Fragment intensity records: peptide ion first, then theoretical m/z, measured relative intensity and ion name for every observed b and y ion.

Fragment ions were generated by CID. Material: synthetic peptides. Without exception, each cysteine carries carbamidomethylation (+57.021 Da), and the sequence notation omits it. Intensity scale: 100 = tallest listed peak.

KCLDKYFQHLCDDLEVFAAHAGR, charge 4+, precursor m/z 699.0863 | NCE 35
220.622[4] [y(4)++]; 232.140[2] [y(2)]; 243.798[2] [y(7)+++]; 256.140[3] [y(5)++]; 259.126[1] [b(4)++]; 270.139[1] [b(6)+++]; 276.821[1] [y(8)+++]; 289.133[2] [b(2)];
291.659[3] [y(6)++]; 303.178[8] [y(3)]; 319.162[1] [b(7)+++]; 319.835[1] [y(9)+++]; 323.173[1] [b(5)++]; 357.530[2] [y(10)+++]; 361.848[1] [b(8)+++]; 365.193[8] [y(7)++];
402.217[2] [b(3)]; 407.534[1] [b(9)+++]; 414.727[10] [y(8)++]; 434.214[1] [y(12)+++]; 440.236[25] [y(4)]; 445.229[1] [b(10)+++]; 478.239[2] [b(7)++]; 479.249[4] [y(9)++];
487.558[3] [y(13)+++]; 498.572[3] [b(11)+++]; 511.274[33] [y(5)]; 517.244[8] [b(4)]; 525.252[6] [y(14)+++]; 535.791[7] [y(10)++]; 536.915[7] [b(12)+++]; 542.268[6] [b(8)++];
570.939[10] [y(15)+++]; 575.257[13] [b(13)+++]; 582.311[39] [y(6)]; 593.304[8] [y(11)++]; 610.798[16] [b(9)++]; 612.952[9] [b(14)+++]; 645.339[13] [b(5)]; 650.818[15] [y(12)++];
655.966[29] [b(15)+++]; 662.648[21] [y(17)+++]; 667.340[100] [b(10)++]; 729.379[44] [y(7)]; 730.833[24] [y(13)++]; 747.355[8] [b(11)++]; 759.701[18] [y(19)+++]; 761.691[10] [b(18)+++];
785.370[8] [b(19)+++]; 787.375[16] [y(14)++]; 798.043[12] [y(20)+++]; 804.869[13] [b(12)++]; 808.402[9] [b(6)]; 828.448[22] [y(8)]; 835.737[13] [y(21)+++]; 854.735[12] [b(21)+++];
855.904[13] [y(15)++]; 862.382[24] [b(13)++]; 889.081[51] [y(22)+++]; 918.924[24] [b(14)++]; 919.934[17] [y(16)++]; 955.471[6] [b(7)]; 957.490[11] [y(9)]; 983.445[60] [b(15)++];
993.468[5] [y(17)++]; 1032.979[45] [b(16)++]; 1070.574[2] [y(10)]; 1075.000[3] [y(18)++]; 1083.529[2] [b(8)]; 1106.514[8] [b(17)++]; 1142.032[4] [b(18)++]; 1177.551[8] [b(19)++];
1185.601[1] [y(11)]; 1196.561[1] [y(20)++]; 1220.588[1] [b(9)]; 1246.080[1] [b(20)++]; 1281.599[1] [b(21)++]; 1300.628[1] [y(12)]; 1333.672[1] [b(10)]

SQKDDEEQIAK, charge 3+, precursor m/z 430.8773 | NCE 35
147.113[16] [y(1)]; 166.121[2] [y(3)++]; 216.098[26] [b(2)]; 218.150[23] [y(2)]; 230.114[5] [b(4)++]; 230.150[5] [y(4)++]; 287.627[15] [b(5)++]; 294.671[6] [y(5)++];
331.234[35] [y(3)]; 344.193[11] [b(3)]; 352.148[29] [b(6)++]; 359.193[9] [y(6)++]; 416.670[57] [b(7)++]; 416.706[57] [y(7)++]; 459.220[57] [b(4)]; 459.293[57] [y(4)];
474.219[6] [y(8)++]; 480.699[28] [b(8)++]; 537.241[23] [b(9)++]; 538.267[100] [y(9)++]; 572.759[11] [b(10)++]; 574.247[12] [b(5)]; 588.335[52] [y(5)]; 602.296[21] [y(10)++];
703.289[15] [b(6)]; 717.378[8] [y(6)]; 832.332[5] [b(7)]; 832.405[5] [y(7)]; 947.432[1] [y(8)]; 960.391[4] [b(8)]; 1144.512[1] [b(10)]

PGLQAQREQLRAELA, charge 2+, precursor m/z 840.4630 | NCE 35
268.166[2] [b(3)]; 332.182[1] [y(3)]; 376.214[1] [b(7)++]; 396.224[5] [b(4)]; 403.219[1] [y(4)]; 440.735[2] [b(8)++]; 465.256[1] [y(8)++]; 467.261[4] [b(5)];
504.765[5] [b(9)++]; 543.307[1] [y(9)++]; 559.320[8] [y(5)]; 561.307[6] [b(10)++]; 595.320[5] [b(6)]; 607.336[3] [y(10)++]; 639.357[29] [b(11)++]; 642.855[4] [y(11)++];
672.404[7] [y(6)]; 674.876[9] [b(12)++]; 706.884[6] [y(12)++]; 739.397[100] [b(13)++]; 751.421[30] [b(7)]; 763.426[5] [y(13)++]; 791.937[8] [y(14)++]; 795.939[18] [b(14)++];
800.462[20] [y(7)]; 880.464[19] [b(8)]; 929.505[10] [y(8)]; 1008.522[8] [b(9)]; 1085.606[2] [y(9)]; 1121.606[7] [b(10)]; 1213.665[1] [y(10)]; 1277.707[1] [b(11)];
1284.702[1] [y(11)]; 1348.744[1] [b(12)]

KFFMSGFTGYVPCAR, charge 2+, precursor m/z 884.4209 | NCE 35
276.171[1] [b(2)]; 406.187[2] [y(3)]; 411.700[1] [y(7)++]; 423.204[5] [b(7)++]; 423.239[5] [b(3)]; 462.224[1] [y(8)++]; 473.728[2] [b(8)++]; 502.239[2] [b(9)++];
503.239[100] [y(4)]; 535.758[2] [y(9)++]; 554.280[10] [b(4)]; 564.269[1] [y(10)++]; 583.771[6] [b(10)++]; 602.308[20] [y(5)]; 633.305[2] [b(11)++]; 641.312[11] [b(5)];
673.305[6] [y(12)++]; 698.333[15] [b(6)]; 761.846[14] [b(13)++]; 765.371[11] [y(6)]; 797.365[8] [b(14)++]; 820.373[34] [y(14)++]; 822.393[57] [y(7)]; 845.401[23] [b(7)];
923.440[46] [y(8)]; 946.449[16] [b(8)]; 1003.471[6] [b(9)]; 1070.509[21] [y(9)]; 1127.530[45] [y(10)]; 1166.534[27] [b(10)]; 1214.562[46] [y(11)]; 1265.602[66] [b(11)];
1345.603[27] [y(12)]; 1362.655[3] [b(12)]; 1492.671[26] [y(13)]; 1522.686[3] [b(13)]; 1593.723[5] [b(14)]; 1639.740[11] [y(14)]

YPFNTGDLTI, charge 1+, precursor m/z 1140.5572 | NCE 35
408.192[3] [b(3)]; 461.261[1] [y(4)]; 518.282[11] [y(5)]; 522.235[16] [b(4)]; 619.330[10] [y(6)]; 623.282[11] [b(5)]; 680.304[3] [b(6)]; 733.373[11] [y(7)];
795.331[100] [b(7)]; 880.441[37] [y(8)]; 908.415[60] [b(8)]; 977.494[27] [y(9)]; 1009.463[33] [b(9)]

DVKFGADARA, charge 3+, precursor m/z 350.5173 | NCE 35
159.100[1] [y(3)++]; 215.103[20] [b(2)]; 216.614[6] [y(4)++]; 246.156[1] [y(2)]; 252.132[2] [y(5)++]; 274.147[1] [b(5)++]; 280.643[1] [y(6)++]; 309.666[9] [b(6)++];
317.193[5] [y(3)]; 343.198[1] [b(3)]; 354.177[1] [y(7)++]; 367.179[2] [b(7)++]; 418.225[100] [y(8)++]; 432.220[14] [y(4)]; 480.749[1] [b(9)++]; 490.266[1] [b(4)];
503.257[1] [y(5)]; 547.287[2] [b(5)]; 560.279[1] [y(6)]; 618.325[2] [b(6)]; 707.347[1] [y(7)]; 733.352[1] [b(7)]

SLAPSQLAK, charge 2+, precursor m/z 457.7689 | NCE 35
147.113[1] [y(1)]; 201.123[53] [b(2)]; 218.150[1] [y(2)]; 230.150[1] [y(4)++]; 272.160[39] [b(3)]; 322.192[12] [y(6)++]; 331.234[1] [y(3)]; 357.711[47] [y(7)++];
369.213[1] [b(4)]; 414.253[1] [y(8)++]; 459.293[1] [y(4)]; 546.325[2] [y(5)]; 584.304[1] [b(6)]; 643.377[98] [y(6)]; 697.388[2] [b(7)]; 714.414[100] [y(7)];
768.425[2] [b(8)]; 827.499[1] [y(8)]

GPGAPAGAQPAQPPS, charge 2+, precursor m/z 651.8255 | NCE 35
203.103[5] [y(2)]; 212.103[1] [b(3)]; 283.140[2] [b(4)]; 300.155[60] [y(3)]; 380.193[1] [b(5)]; 428.214[2] [y(4)]; 451.230[1] [b(6)]; 499.251[1] [y(5)];
508.251[1] [b(7)]; 579.289[5] [b(8)]; 596.304[20] [y(6)]; 707.347[21] [b(9)]; 724.362[5] [y(7)]; 795.400[1] [y(8)]; 804.400[1] [b(10)]; 852.421[1] [y(9)];
875.437[5] [b(11)]; 923.458[1] [y(10)]; 1003.496[100] [b(12)]; 1020.511[6] [y(11)]; 1100.548[1] [b(13)]; 1197.601[1] [b(14)]; 1245.622[1] [y(14)]

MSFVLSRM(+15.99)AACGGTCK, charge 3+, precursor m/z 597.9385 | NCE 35
204.599[1] [y(3)++]; 219.080[7] [b(2)]; 233.110[1] [y(4)++]; 307.143[2] [y(2)]; 341.636[11] [y(6)++]; 366.148[8] [b(3)]; 377.155[4] [y(7)++]; 408.191[2] [y(3)];
411.221[3] [b(7)++]; 412.673[2] [y(8)++]; 465.213[19] [y(4)]; 465.217[19] [b(4)]; 484.738[14] [b(8)++]; 486.191[4] [y(9)++]; 520.257[35] [b(9)++]; 522.234[33] [y(5)];
555.775[47] [b(10)++]; 564.241[14] [y(10)++]; 578.301[31] [b(5)]; 607.757[40] [y(11)++]; 664.299[84] [y(12)++]; 664.301[84] [b(12)++]; 665.333[18] [b(6)]; 682.265[42] [y(6)];
692.812[11] [b(13)++]; 713.834[20] [y(13)++]; 743.336[6] [b(14)++]; 753.302[21] [y(7)]; 787.368[100] [y(14)++]; 821.434[7] [b(7)]; 823.351[7] [b(15)++]; 824.339[7] [y(8)];
830.884[55] [y(15)++]; 968.469[3] [b(8)]; 971.374[5] [y(9)]; 1039.506[2] [b(9)]; 1110.543[6] [b(10)]

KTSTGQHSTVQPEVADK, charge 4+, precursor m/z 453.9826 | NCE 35
147.113[1] [y(1)]; 167.092[1] [y(3)++]; 216.626[1] [y(4)++]; 230.150[1] [b(2)]; 238.129[1] [b(5)++]; 262.140[1] [y(2)]; 310.154[1] [b(9)+++]; 317.182[1] [b(3)];
329.674[75] [y(6)++]; 333.177[7] [y(3)]; 343.177[3] [b(10)+++]; 370.688[1] [b(7)++]; 385.863[100] [b(11)+++]; 393.703[3] [y(7)++]; 404.207[1] [y(11)+++]; 414.204[1] [b(8)++];
418.214[2] [b(12)+++]; 418.230[2] [b(4)]; 432.245[20] [y(4)]; 443.237[1] [y(8)++]; 461.228[1] [b(13)+++]; 464.728[10] [b(9)++]; 465.900[1] [y(13)+++]; 494.251[4] [b(14)+++];
514.262[75] [b(10)++]; 517.930[1] [b(15)+++]; 528.594[1] [y(15)+++]; 537.277[1] [y(10)++]; 556.273[1] [b(16)+++]; 561.288[3] [y(5)]; 562.276[2] [y(16)+++]; 578.291[63] [b(11)++];
603.310[1] [b(6)]; 605.807[1] [y(11)++]; 658.341[58] [y(6)]; 669.836[1] [y(12)++]; 691.339[5] [b(13)++]; 740.369[1] [b(7)]; 740.873[1] [b(14)++]; 786.399[1] [y(7)];
827.401[1] [b(8)]; 928.448[1] [b(9)]; 1027.517[1] [b(10)]